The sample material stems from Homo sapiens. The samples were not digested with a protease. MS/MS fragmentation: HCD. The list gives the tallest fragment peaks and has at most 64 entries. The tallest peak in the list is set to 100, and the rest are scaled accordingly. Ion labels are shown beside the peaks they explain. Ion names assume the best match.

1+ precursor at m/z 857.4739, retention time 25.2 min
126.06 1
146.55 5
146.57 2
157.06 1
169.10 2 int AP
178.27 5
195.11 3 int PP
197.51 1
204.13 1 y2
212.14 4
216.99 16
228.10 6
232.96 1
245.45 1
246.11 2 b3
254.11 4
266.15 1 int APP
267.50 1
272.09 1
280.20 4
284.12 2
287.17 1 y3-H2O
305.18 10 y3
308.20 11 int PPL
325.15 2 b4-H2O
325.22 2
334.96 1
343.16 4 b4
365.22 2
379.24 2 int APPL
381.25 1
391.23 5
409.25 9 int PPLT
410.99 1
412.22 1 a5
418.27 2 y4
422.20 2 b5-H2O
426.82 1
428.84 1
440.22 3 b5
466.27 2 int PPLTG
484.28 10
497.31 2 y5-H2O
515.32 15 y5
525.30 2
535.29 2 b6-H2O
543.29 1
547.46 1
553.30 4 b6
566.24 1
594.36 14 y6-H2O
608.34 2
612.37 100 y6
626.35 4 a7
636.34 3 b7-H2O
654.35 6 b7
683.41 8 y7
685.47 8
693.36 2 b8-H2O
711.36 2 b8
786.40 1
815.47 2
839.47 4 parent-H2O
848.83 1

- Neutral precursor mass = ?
  A neutral mass of 856.467 Da follows from (m/z − 1.00728) × 1.

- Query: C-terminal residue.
  Lysine (K)

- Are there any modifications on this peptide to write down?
  Negative.

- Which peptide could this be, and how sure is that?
  SSAPPLTGK 99%

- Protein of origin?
  POZ-, AT hook-, and zinc finger-containing protein 1 (PATZ1, Q9HBE1), residues 256 to 264.

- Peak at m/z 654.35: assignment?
  m/z 654.35, ion b7, the first 7 residues (SSAPPLT), charge 1+.